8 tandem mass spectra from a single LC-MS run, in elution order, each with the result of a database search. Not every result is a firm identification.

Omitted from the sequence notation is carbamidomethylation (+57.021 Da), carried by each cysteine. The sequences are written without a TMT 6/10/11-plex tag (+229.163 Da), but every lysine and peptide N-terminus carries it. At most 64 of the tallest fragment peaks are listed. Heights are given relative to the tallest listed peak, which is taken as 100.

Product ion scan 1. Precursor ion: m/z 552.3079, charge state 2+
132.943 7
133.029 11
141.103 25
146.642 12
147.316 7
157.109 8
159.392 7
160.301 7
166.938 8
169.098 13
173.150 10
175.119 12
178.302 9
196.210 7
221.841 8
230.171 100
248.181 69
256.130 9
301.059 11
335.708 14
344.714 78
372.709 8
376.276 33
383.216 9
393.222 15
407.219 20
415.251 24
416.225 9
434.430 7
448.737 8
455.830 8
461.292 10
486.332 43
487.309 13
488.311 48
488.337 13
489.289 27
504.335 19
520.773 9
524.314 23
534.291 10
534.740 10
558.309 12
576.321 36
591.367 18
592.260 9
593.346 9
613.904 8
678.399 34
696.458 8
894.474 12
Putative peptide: none found

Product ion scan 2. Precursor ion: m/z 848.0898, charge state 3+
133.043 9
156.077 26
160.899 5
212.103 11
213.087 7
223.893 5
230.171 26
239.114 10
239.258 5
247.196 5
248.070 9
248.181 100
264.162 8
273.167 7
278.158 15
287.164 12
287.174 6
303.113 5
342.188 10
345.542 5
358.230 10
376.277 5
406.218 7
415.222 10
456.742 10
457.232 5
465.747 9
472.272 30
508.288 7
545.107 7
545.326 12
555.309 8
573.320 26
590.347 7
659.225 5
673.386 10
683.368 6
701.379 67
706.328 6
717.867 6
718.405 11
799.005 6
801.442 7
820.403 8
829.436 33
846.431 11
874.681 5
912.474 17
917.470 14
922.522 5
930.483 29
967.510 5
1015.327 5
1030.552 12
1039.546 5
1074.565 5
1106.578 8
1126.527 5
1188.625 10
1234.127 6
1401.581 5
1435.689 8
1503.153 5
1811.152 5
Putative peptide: no peptide assigned

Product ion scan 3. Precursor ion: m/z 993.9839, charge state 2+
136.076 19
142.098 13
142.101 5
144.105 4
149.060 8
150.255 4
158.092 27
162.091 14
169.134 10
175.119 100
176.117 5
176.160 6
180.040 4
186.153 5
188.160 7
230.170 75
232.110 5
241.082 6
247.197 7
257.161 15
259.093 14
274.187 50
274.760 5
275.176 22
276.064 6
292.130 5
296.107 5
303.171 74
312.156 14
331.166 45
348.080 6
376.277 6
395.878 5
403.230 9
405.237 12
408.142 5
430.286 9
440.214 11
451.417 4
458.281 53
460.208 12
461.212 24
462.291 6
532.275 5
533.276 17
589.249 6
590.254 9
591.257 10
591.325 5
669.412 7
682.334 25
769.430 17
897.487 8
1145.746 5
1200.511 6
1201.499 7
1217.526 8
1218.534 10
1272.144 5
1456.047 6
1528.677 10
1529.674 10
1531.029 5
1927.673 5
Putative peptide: none found

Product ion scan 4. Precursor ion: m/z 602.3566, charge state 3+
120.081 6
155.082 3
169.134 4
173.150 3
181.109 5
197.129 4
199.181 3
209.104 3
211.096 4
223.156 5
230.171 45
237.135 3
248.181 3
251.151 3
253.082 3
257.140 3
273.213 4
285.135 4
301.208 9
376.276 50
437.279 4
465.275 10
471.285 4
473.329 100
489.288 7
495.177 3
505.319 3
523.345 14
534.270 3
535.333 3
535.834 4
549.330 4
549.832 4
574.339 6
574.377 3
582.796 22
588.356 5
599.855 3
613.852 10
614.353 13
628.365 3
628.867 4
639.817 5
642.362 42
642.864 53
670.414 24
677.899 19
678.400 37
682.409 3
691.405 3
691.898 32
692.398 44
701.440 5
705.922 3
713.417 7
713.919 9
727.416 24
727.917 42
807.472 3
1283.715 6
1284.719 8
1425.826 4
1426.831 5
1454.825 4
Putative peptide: no confident match

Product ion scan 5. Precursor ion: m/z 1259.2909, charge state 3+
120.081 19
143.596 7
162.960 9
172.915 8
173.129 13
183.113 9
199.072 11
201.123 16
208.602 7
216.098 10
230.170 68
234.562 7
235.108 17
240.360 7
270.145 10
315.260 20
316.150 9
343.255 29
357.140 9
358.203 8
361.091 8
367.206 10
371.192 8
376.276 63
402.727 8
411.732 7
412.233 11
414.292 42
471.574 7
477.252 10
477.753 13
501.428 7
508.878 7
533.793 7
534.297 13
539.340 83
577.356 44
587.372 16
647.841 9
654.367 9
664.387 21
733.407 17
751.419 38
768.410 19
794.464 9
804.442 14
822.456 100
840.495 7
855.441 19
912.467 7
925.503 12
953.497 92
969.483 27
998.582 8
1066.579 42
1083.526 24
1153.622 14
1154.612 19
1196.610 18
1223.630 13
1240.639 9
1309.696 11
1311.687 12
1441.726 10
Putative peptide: unknown
Some peaks fit a peptide that may have been co-isolated: LAYSSAMLSSAESSLDFSQSSSLLNGGSGGDYK [z=3] - 376.276 (y_1); 414.292 (b_2); 539.340 (y_2); 577.356 (b_3); 654.367 (y_3); 664.387 (b_4); 751.419 (b_5); 768.410 (y_5); 822.456 (b_6); 855.441 (y_6); 912.467 (y_7); 953.497 (b_7); 969.483 (y_8); 1066.579 (b_8); 1083.526 (y_9); 1196.610 (y_10); 1240.639 (b_10); 1309.696 (y_11); 1311.687 (b_11)

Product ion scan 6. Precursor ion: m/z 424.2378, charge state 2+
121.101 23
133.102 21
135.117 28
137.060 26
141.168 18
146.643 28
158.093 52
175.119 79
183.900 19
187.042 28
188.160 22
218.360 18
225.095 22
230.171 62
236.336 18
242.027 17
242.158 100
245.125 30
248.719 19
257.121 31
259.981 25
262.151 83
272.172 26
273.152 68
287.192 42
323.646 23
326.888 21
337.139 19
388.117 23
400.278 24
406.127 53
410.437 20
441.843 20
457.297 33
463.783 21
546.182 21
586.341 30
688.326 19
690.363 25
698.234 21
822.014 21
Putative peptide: unassigned

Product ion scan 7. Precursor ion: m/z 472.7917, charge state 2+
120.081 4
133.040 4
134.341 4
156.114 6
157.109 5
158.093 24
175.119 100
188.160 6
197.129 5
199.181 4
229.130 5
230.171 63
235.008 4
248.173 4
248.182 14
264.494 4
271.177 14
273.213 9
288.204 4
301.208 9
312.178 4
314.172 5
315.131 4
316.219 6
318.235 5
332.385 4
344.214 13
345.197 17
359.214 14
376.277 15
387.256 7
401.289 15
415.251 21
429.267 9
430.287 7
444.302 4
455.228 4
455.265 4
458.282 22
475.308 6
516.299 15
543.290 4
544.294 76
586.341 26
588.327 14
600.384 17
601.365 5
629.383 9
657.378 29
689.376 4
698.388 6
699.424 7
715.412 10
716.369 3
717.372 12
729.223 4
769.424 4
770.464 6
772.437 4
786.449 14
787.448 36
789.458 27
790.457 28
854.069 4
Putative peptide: AAGDLLR
Match confidence: 40%
Interpreted peaks: 175.119 (y_1); 288.204 (y_2); 401.289 (y_3); 301.208 (b_1); 429.267 (b_3); 544.294 (b_4); 657.378 (b_5); 770.464 (b_6); 157.109 (y_1-H2O); 158.093 (y_1-NH3); 271.177 (y_2-NH3); 273.213 (a_1); 516.299 (a_4); 629.383 (a_5); 230.171 (intact tag)

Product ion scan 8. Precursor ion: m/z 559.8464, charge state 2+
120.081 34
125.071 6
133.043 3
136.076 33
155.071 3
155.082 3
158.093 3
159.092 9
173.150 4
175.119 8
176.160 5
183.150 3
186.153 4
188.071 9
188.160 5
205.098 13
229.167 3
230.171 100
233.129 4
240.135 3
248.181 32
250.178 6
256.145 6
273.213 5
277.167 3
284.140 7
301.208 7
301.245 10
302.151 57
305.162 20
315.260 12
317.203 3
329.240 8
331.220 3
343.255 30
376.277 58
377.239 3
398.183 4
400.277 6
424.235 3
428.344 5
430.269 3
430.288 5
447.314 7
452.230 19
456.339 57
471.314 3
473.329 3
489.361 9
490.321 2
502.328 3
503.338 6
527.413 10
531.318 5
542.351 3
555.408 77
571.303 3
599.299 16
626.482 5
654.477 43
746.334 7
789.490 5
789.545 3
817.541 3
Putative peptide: no confident match

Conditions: The sample was prepared from Mus musculus. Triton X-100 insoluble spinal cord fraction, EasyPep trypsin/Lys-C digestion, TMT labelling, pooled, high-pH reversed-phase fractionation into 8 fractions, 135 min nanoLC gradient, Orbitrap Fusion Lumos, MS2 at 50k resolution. Experimental condition: material: spinal cord, Triton X-100 insoluble fraction; extract: 0.5% Triton X-100 insoluble fraction. The proteins underwent trypsin digestion. Run on Orbitrap Fusion Lumos.